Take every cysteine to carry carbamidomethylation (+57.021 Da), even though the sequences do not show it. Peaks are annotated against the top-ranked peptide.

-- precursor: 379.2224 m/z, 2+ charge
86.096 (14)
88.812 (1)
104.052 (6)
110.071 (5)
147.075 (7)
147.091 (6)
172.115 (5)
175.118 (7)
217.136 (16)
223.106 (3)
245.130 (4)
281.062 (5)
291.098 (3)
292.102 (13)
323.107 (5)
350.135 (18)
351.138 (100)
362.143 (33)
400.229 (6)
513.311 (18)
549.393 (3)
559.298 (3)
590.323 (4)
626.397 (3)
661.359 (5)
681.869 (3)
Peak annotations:
  513.31 y5
  217.14 a2
  86.10 imm L/I
  175.12 y1
  400.23 y4
  104.05 imm M
  245.13 b2
  626.40 y6
Rank 1: MLLAPGR
P(correct): 98%
Also possible: none
Calculated monoisotopic mass: 756.4316 Da; Precursor mass error: -1.8 ppm; Bonds covered: 4 of 6; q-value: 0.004; Residues whose order the peaks leave open: A4-G6

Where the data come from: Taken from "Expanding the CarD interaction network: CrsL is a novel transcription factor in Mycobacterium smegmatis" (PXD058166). Sample: Mycolicibacterium smegmatis. Sample conditions: material: cells; genotype: CarD-FLAG; treatment: anhydrotetracycline induction; dose: 1 ng/mL anhydrotetracycline; time: stationary phase (24 h); medium: Middlebrook 7H9 with 0.2% glycerol and 0.05% Tween 80; extract: anti-FLAG immunoprecipitation eluate. Digested with trypsin. Measured on Orbitrap Fusion Lumos (HCD).